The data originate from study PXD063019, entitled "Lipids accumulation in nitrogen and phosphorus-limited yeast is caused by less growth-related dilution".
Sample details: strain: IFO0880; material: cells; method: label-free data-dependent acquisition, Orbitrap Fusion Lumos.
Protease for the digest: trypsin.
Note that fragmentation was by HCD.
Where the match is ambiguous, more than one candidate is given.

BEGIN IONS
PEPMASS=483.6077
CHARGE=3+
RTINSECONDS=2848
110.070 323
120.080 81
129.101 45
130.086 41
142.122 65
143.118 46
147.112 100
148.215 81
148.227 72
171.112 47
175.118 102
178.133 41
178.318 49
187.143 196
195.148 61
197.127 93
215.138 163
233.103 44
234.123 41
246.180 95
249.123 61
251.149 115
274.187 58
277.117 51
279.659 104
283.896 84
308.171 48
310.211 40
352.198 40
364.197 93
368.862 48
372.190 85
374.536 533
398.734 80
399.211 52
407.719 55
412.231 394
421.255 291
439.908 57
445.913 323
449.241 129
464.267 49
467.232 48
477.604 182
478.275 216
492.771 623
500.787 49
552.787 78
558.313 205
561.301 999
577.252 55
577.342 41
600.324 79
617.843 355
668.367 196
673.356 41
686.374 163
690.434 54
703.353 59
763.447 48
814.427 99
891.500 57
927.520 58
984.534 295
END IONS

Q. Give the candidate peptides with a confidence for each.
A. LTLHGLQQHFVR [firm, 99%]

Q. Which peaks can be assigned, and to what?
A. y9 2+ at 561.301; y8 2+ at 492.771; y9 3+ at 374.536; y10 3+ at 412.231; y10 2+ at 617.843; y11 3+ at 445.913; immonium H at 110.070; y8 at 984.534; y3 at 421.255; y4 at 558.313; a2 at 187.143; y11 2+ at 668.367; precursor-H2O 3+ at 477.604; b2 at 215.138; y5 at 686.374; internal LH at 251.149; y4 2+ at 279.659; y1 at 175.118; y6 at 814.427; b2-H2O at 197.127; immonium F at 120.080; y9-NH3 2+ at 552.787; y2 at 274.187; y7 at 927.520; b8 at 891.500; y6 2+ at 407.719; y6-NH3 2+ at 399.211; y7 2+ at 464.267; internal LHG at 308.171; b7 at 763.447; internal GL at 171.112; internal GL-CO at 143.118; internal TLH at 352.198; b3-H2O at 310.211